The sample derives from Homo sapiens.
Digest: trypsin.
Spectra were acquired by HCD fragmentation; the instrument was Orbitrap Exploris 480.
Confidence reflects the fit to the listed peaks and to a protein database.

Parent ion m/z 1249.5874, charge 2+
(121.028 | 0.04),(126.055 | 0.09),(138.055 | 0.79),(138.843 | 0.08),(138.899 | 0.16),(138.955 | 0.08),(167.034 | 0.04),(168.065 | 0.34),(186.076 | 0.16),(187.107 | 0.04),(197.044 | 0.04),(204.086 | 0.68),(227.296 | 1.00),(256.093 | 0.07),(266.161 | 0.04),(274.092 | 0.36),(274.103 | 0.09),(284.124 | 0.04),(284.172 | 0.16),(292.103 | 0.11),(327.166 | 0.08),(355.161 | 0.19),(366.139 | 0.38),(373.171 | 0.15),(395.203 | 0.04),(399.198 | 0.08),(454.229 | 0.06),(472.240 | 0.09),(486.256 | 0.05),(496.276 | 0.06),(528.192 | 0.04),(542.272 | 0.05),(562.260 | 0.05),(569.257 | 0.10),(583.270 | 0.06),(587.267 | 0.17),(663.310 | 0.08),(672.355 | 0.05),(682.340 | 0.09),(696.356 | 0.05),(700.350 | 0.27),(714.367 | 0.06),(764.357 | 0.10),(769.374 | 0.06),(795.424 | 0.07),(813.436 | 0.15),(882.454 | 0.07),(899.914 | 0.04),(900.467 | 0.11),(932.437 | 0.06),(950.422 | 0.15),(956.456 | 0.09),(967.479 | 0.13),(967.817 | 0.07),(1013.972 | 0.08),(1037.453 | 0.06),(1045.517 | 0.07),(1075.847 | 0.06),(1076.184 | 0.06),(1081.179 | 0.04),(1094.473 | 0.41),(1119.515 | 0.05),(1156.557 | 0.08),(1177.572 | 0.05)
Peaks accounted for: y2 (284.172), y3 (399.198), y4 (562.260), y5 (663.310), y6 (764.357), y8 (950.422), y9 (1037.453), y10 (1094.473), y16(2+) (899.914), y17(2+) (956.456), y18(2+) (1013.972), y21(2+) (1156.557), b3 (274.103), b4 (373.171), b5 (472.240), b6 (587.267), b7 (700.350), b8 (813.436), b9 (900.467), b11 (1177.572), y2-H2O (266.161), b3-H2O (256.093), b4-H2O (355.161), b5-H2O (454.229), b6-H2O (569.257), b7-H2O (682.340), b8-H2O (795.424), b9-H2O (882.454), b10-H2O (1045.517), a7 (672.355)
Match: ADSVVDLLSYNVQGSGETTYDHK 0.99
Calculated mass: 2497.1609 Da; Precursor error: -0.3 ppm; Backbone bonds with an ion: 17 of 22; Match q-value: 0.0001; Organism: Homo sapiens; Observed mass: 2497.160 Da; Residues whose order the peaks leave open: A1-D2, Y10-N11, V12-Q13, G16-E17, H22-K23